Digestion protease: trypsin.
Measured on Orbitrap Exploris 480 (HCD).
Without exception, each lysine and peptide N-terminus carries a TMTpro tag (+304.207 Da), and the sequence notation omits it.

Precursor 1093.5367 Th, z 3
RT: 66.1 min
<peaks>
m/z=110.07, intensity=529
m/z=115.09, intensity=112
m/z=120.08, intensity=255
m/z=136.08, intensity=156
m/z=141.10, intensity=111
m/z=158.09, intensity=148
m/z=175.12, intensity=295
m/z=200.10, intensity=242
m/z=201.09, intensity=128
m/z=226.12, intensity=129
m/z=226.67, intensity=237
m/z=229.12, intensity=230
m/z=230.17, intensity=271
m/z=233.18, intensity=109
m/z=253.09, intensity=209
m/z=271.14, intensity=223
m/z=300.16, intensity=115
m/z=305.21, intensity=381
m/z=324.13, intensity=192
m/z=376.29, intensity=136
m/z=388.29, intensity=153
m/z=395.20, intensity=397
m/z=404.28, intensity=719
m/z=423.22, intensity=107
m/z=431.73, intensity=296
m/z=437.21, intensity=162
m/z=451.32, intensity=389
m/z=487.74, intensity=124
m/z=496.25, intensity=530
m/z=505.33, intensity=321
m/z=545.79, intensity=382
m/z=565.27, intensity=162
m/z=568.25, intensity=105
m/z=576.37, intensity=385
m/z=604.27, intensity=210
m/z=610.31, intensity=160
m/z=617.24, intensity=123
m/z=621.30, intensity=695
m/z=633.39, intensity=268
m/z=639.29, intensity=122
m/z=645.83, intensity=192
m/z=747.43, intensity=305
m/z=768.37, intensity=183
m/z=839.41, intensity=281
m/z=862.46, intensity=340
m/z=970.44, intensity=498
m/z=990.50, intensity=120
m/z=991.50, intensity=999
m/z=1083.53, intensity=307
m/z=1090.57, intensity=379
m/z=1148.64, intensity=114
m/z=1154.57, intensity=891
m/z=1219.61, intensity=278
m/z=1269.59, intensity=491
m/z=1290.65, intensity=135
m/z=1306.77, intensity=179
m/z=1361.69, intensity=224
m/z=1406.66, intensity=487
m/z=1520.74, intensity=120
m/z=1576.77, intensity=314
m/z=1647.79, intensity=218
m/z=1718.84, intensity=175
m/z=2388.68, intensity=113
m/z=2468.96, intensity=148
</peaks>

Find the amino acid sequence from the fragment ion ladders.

Given a precursor m/z of 1093.5367 and a charge of 3+, the neutral mass equals 3277.588 Da.

In the y series, reading runs from the C-terminus and begins at water plus a proton (19.018):
y1 175.12: +156.10 = R
y3 395.20: +220.08 = a gap (could be G + Y, in either order)
y5 621.30: +226.10 = a gap (could be E + P, in either order)
y6 768.37: +147.07 = F
y7 839.41: +71.04 = A
y8 970.44: +131.03 = M
y9 1083.53: +113.09 = L/I
y10 1154.57: +71.04 = A
y11 1269.59: +115.02 = D
y12 1406.66: +137.07 = H
y14 1576.77: +170.11 = a gap (could be A + V, or G + L/I, in either order)
y15 1647.79: +71.02 = A
y16 1718.84: +71.05 = A
Gap from the last y ion to MH+: 1559.76 = a gap, left open

From a start of one proton (1.007), the b ions read from the N-terminal end:
b1 404.28: +403.27 = V with the terminal +304.21
b2 505.33: +101.05 = T
b3 576.37: +71.04 = A
b4 633.39: +57.02 = G
b5 747.43: +114.04 = N
b6 862.46: +115.03 = D
b7 991.50: +129.04 = E
b8 1090.57: +99.07 = V
b9 1219.61: +129.04 = E
b10 1290.65: +71.04 = A
b11 1361.69: +71.04 = A

Joining the ladders at b 1361.69 and y 1718.84: 199.07 = a gap, left open

Sequence with mass gaps: VTAGNDEVEAA<gap 199.07>AA<gap 170.11>HDALMAF<gap 226.10><gap 220.08>R. Any L could be I.

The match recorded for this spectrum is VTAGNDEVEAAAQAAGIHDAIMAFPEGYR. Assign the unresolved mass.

AQ accounts for the 199.07 gap (calc. 199.096).
GI accounts for the 170.11 gap (calc. 170.106).
PE accounts for the 226.10 gap (calc. 226.095).
GY accounts for the 220.08 gap (calc. 220.085).
The peptide's calculated mass is 3277.600 Da.

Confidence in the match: high
Fragment annotation:
ion	m/z
b7	991.50
y10	1154.57
b1	404.28
y5	621.30
imm. H	110.07
y8	970.44
y11	1269.59
y12	1406.66
y3	395.20
b3	576.37
whole tag	305.21
b8	1090.57
b6	862.46
b2	505.33
y14	1576.77
y9	1083.53
b5	747.43
y1	175.12
y7	839.41
b9	1219.61
b4	633.39
imm. F	120.08
int. AQ	200.10
int. EV	229.12
b11	1361.69
int. AAQ	271.14
y15	1647.79
y5-NH3	604.27
int. HD	253.09
int. HDA	324.13
y6	768.37
y16	1718.84
int. IHDA	437.21
imm. Y	136.08
y1-NH3	158.09
a1	376.29
b10	1290.65
int. EA	201.09
int. VEA	300.16